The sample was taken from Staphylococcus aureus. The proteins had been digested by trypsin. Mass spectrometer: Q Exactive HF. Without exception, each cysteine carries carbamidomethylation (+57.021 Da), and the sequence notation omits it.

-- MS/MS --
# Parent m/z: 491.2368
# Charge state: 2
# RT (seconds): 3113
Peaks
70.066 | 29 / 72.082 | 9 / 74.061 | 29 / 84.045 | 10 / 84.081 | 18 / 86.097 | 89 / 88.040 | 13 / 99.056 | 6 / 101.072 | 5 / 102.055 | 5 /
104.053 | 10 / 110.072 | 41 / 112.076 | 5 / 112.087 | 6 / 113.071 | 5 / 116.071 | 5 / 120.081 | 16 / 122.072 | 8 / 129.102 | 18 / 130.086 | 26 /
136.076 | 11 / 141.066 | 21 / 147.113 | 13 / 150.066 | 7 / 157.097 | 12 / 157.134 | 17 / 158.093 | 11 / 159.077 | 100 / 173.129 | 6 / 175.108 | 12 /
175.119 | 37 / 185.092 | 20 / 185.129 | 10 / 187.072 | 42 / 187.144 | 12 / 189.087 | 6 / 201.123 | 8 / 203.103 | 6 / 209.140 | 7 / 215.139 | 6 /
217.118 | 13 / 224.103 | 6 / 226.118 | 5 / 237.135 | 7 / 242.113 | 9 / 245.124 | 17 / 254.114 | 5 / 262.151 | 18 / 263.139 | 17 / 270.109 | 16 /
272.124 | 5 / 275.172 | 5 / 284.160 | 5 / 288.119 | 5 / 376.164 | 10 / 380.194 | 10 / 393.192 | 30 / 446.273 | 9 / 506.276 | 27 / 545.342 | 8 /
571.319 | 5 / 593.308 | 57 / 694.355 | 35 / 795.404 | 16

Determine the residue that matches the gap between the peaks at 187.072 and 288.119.
Peak-to-peak difference 101.047; matches threonine (T), residue mass 101.048.

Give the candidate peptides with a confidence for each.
{"DATTSLMSR": 0.99}

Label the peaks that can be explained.
74.061 is imm T, 86.097 is imm L/I, 88.040 is a1, 104.053 is imm M, 112.087 is imm R-NH3, 158.093 is y1-NH3, 159.077 is a2, 173.129 is int. SL-CO, 175.108 is int. TT-CO, 175.119 is y1, 185.092 is int. TT-H2O, 187.072 is b2, 189.087 is int. TS, 201.123 is int. SL, 203.103 is int. TT, 245.124 is y2-NH3, 262.151 is y2, 270.109 is b3-H2O, 288.119 is b3, 376.164 is y3-NH3, 393.192 is y3, 506.276 is y4, 593.308 is y5, 694.355 is y6, 795.404 is y7

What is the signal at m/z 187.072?
m/z 187.072 is b2: the first 2 residues (DA), charge 1+.

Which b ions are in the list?
b2 and b3.